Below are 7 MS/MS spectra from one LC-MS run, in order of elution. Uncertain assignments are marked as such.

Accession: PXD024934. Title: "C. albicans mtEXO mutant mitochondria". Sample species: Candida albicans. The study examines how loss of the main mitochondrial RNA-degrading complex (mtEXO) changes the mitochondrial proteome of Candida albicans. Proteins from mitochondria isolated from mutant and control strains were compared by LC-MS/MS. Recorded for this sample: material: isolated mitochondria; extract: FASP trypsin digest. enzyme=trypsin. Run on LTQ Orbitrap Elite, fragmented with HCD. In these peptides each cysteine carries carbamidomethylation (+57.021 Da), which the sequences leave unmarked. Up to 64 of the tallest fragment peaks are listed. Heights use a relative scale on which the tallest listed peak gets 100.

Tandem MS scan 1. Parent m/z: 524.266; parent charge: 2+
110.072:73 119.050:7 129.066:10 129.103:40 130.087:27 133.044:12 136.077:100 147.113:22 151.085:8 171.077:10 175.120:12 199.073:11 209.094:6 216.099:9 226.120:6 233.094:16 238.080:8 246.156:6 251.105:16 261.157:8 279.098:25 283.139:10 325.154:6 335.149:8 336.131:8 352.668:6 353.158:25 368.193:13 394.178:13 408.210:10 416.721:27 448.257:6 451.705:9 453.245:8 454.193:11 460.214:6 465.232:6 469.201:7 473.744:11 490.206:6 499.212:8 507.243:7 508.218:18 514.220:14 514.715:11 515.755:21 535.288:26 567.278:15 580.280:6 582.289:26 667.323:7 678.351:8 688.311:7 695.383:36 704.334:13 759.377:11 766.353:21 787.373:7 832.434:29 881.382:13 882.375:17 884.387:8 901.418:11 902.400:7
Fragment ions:
110.072,imm. H
129.103,y_1-H2O
130.087,y_1-NH3
147.113,y_1
199.073,b_2-NH3
216.099,b_2
261.157,y_2
335.149,b_3-H2O
336.131,b_3-NH3
353.158,b_3
408.210,y_7-NH3++
416.721,y_7++
465.232,y_8-NH3++
473.744,y_8++
515.755,p-NH3++
582.289,y_5
678.351,y_6-NH3
688.311,b_6
759.377,a_7
787.373,b_7
832.434,y_7
884.387,b_8-NH3
901.418,b_8
What it could be:
1. TNHIEAVNK with a sodium ion in place of a proton (+21.982 Da); the site is not settled (good)
Protein match: ATP synthase subunit 4 (ATP4, Q59ZE0)

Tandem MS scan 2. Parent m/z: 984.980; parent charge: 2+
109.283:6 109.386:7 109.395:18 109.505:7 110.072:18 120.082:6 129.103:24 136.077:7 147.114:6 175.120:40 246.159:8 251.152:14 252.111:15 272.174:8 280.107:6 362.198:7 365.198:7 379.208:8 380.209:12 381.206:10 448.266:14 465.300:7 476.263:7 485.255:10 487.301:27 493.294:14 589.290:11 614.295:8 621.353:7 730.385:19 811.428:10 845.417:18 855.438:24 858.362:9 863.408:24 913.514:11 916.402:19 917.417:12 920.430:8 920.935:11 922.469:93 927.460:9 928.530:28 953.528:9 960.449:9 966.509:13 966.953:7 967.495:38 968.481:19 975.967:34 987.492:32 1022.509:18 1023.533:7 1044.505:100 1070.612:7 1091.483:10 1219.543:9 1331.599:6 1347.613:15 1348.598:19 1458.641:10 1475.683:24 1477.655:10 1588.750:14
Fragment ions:
110.072,imm. H
175.120,y_1
246.159,y_2
362.198,b_3-H2O
365.198,internal-NHL
380.209,b_3
465.300,a_4
476.263,b_4-NH3
487.301,y_4
493.294,b_4
621.353,b_5
730.385,y_6
845.417,y_7
863.408,y_14++
920.430,y_15++
920.935,y_15++ M+1
960.449,y_8
975.967,p-NH3++
1091.483,y_9
1219.543,y_10
1347.613,y_11
1348.598,b_11-H2O
1458.641,y_12-NH3
1475.683,y_12
1588.750,y_13
What it could be:
1. KNHLQQQMDDQDQLAR selected as M+1 (firm)
Modified residues: none
Chemical formula: C79H130N28O29S
Share of listed intensity explained: 36%
Protein match: Vacuolar-sorting protein SNF7 (SNF7, Q5ABD0)

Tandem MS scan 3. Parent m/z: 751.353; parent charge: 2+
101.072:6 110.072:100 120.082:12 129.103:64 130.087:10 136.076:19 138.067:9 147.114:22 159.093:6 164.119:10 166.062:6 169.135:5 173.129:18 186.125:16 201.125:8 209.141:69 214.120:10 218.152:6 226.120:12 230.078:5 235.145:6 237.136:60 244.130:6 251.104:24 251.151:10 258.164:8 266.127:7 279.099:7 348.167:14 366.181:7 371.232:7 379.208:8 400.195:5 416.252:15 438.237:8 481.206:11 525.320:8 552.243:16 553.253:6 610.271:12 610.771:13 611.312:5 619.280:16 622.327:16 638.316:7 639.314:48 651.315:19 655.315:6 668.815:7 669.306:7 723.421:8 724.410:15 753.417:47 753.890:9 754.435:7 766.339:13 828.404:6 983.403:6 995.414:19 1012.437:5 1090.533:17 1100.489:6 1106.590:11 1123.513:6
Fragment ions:
110.072,imm. H
120.082,imm. F
186.125,internal-NV-CO
209.141,a_2
214.120,internal-NV
230.078,internal-DN
237.136,b_2
244.130,internal-DK
348.167,b_3-H2O
366.181,b_3
481.206,b_4
552.243,b_5
553.253,b_10-H2O++
610.271,b_11-H2O++
610.771,b_11-NH3++
619.280,b_11++
622.327,y_5
651.315,b_6
668.815,b_12++
766.339,b_7
995.414,b_9
1123.513,b_10
What it could be:
1. HVEDAVDNDKNVF (firm)
Modified residues: none
Chemical formula: C64H96N18O24
Share of listed intensity explained: 47%
Specificity: one end was not made by the enzyme

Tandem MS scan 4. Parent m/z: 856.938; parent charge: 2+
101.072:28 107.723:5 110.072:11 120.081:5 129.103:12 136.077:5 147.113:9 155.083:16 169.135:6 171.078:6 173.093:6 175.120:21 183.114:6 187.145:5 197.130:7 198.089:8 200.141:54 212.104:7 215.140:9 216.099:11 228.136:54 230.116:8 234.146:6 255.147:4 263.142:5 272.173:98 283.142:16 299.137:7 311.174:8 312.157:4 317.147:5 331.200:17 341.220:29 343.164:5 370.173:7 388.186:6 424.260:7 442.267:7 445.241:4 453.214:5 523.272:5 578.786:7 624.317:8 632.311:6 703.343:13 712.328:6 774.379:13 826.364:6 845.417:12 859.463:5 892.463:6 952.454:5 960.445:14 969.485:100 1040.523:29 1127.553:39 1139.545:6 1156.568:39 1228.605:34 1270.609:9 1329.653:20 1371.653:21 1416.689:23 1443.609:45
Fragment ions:
129.103,y_1-H2O
147.113,y_1
200.141,a_2
228.136,b_2
234.146,y_2
299.137,internal-SNP
311.174,internal-NPV
312.157,internal-PVD
331.200,y_3
341.220,b_3
424.260,b_4-H2O
442.267,b_4
445.241,y_4
578.786,y_12++
703.343,y_7
774.379,y_8
845.417,y_9
960.445,y_10
1139.545,y_12-NH3
1156.568,y_12
1270.609,y_13
1371.653,y_14
What it could be:
1. NLITNPVDAAGNSNPSK selected as M+1 (firm)
Modified residues: none
Chemical formula: C71H118N22O27
Share of listed intensity explained: 35%
Protein match: Guanine nucleotide-binding protein subunit alpha (GPA2, A0A1D8PJG1)

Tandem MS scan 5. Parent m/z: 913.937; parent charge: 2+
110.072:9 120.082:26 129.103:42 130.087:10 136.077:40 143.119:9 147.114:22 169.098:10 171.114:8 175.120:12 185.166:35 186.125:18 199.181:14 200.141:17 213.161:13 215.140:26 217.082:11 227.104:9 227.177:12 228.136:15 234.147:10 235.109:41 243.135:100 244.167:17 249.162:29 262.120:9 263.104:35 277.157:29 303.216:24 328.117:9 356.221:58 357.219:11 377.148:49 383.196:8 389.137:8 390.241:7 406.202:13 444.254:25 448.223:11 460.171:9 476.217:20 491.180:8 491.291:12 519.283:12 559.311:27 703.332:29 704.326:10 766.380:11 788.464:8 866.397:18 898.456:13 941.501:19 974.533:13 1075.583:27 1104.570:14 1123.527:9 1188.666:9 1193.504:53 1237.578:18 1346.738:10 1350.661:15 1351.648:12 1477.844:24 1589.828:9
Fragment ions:
120.082,imm. F
129.103,y_1-H2O
130.087,y_1-NH3
136.077,imm. Y
147.114,y_1
235.109,a_2
263.104,b_2
377.148,b_3
448.223,a_4
476.217,b_4
766.380,y_6
1123.527,y_9
1237.578,y_10
1350.661,y_11
What it could be:
1. DFNVINDELNNDYLK selected as M+1 (firm)
Modified residues: none
Chemical formula: C80H120N20O29
Share of listed intensity explained: 28%
Protein match: Uncharacterized protein (CAALFM_C204100WA, A0A1D8PH25)

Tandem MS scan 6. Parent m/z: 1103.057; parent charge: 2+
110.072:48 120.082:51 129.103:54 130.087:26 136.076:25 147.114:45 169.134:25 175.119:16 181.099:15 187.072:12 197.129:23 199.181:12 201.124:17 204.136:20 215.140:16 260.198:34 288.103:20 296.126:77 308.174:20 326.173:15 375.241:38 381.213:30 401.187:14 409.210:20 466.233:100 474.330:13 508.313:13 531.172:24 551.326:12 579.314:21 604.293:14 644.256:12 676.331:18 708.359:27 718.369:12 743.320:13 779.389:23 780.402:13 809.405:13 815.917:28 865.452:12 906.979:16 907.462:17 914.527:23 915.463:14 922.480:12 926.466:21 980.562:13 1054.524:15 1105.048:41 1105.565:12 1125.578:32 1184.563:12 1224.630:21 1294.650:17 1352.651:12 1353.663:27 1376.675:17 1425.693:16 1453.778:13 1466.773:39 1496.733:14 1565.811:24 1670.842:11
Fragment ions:
110.072,imm. H
120.082,imm. F
129.103,y_1-H2O
130.087,y_1-NH3
147.114,y_1
260.198,y_2
308.174,b_3
508.313,y_4
809.405,y_7
922.480,y_8
1376.675,b_12-H2O
What it could be:
1. LGHCESIEEIIIGEDTFLK selected as M+2 (fair)

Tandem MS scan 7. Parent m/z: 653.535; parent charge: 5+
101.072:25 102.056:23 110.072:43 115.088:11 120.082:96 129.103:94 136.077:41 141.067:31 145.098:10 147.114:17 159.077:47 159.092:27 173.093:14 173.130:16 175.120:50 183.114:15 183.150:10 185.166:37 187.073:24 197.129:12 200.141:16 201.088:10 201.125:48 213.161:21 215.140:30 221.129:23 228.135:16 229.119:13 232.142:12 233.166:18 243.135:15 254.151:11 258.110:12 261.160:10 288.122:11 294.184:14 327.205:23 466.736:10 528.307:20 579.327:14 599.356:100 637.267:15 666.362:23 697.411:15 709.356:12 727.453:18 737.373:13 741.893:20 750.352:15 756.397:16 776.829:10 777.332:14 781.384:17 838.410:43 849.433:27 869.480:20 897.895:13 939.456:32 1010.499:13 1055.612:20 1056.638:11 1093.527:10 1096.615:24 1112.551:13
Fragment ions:
101.072,imm. Q
102.056,imm. E
110.072,imm. H
136.077,imm. Y
159.077,a_2
159.092,imm. W
175.120,y_1
187.073,b_2
599.356,y_5
727.453,y_6
What it could be:
1. ADIEWYDHNDVDHLEQILSQLKPVLDR selected as M+2 (tentative)